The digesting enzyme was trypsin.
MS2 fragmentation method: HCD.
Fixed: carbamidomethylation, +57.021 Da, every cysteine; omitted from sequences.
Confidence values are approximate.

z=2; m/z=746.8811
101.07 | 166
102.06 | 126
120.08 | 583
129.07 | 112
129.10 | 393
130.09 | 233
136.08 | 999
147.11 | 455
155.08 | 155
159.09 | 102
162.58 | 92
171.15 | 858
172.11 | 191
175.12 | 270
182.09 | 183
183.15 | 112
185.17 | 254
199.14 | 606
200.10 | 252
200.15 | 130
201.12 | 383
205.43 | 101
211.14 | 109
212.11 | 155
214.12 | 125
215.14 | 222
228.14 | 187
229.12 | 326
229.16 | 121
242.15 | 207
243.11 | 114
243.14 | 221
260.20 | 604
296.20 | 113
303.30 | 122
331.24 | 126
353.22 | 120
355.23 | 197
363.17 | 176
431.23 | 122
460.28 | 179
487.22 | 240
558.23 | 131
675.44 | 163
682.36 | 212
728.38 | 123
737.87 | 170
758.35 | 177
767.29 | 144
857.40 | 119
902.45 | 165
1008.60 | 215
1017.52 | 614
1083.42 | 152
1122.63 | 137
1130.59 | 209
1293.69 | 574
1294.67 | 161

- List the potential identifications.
  QAYIDDDVLEALK
Probability: 99%

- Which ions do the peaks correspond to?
  101.07 (a1); 102.06 (imm. E); 129.10 (y1-H2O); 130.09 (y1-NH3); 136.08 (imm. Y); 147.11 (y1); 172.11 (a2); 182.09 (b2-H2O); 200.10 (b2); 260.20 (y2); 331.24 (y3); 363.17 (b3); 460.28 (y4); 737.87 (prec-H2O++); 1017.52 (y9); 1130.59 (y10)

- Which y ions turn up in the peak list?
  y1, y2, y3, y4, y9 and y10.